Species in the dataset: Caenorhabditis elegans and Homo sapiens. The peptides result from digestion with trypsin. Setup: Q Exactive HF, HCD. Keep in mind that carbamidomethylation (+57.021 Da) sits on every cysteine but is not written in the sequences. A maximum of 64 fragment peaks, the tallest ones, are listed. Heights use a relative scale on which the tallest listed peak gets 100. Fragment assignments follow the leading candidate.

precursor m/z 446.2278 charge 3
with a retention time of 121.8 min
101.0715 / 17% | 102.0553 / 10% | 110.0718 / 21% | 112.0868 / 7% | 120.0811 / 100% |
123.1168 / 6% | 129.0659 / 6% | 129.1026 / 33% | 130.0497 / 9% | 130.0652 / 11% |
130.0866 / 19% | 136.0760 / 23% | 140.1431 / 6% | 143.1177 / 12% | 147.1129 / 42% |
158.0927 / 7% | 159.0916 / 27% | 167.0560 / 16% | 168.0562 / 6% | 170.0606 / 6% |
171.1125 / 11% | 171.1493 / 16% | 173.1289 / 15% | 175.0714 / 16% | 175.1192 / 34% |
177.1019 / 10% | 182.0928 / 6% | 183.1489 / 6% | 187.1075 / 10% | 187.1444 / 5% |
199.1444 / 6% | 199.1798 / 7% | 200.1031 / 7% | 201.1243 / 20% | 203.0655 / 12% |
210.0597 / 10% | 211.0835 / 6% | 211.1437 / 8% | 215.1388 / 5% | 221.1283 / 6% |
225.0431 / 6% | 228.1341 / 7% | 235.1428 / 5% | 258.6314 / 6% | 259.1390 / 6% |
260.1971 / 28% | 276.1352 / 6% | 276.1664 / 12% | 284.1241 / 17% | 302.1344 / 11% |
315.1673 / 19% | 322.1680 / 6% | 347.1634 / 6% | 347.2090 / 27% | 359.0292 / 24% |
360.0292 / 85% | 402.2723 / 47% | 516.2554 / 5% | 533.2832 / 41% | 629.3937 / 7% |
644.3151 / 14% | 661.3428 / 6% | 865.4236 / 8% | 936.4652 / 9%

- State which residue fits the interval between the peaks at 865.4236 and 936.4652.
  The step is 71.0416; alanine (A) has residue mass 71.0371 and matches it.

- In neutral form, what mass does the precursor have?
  1335.662 Da, found by subtracting 1.00728 from the m/z and multiplying the difference by 3.

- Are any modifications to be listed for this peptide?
  No, none.

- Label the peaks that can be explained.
  y1 +R = 175.1192, y2 +T = 276.1664, y3 +A = 347.2090, y4 +W = 533.2832, y5 +Q = 661.3428, y7 +GF = 865.4236, y8 +A = 936.4652, b2 +DS = 203.0655, b3 +V = 302.1344, y1-NH3 = 158.0927, y2-NH3 = 259.1390, y4-NH3 = 516.2554, y4-NH3^2 = 258.6314, y5-NH3 = 644.3151, y5-H2O^2 = 322.1680, b3-H2O = 284.1241, a2 = 175.0714, int. VAG = 228.1341, int. AGF = 276.1352, Q immonium = 101.0715, R-NH3 immonium = 112.0868, F immonium = 120.0811, W immonium = 159.0916

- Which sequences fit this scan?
  DSVVAGFQWATR 99%

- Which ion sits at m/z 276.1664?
  It is y2 at m/z 276.1664: the last 2 residues (TR), charge 1+.

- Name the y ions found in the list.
  y1, y2, y3, y4, y5, y7 and y8.

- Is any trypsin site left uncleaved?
  No missed cleavages.

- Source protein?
  Elongation factor 2 (eef-2, P29691, Caenorhabditis elegans), residues 671 to 682.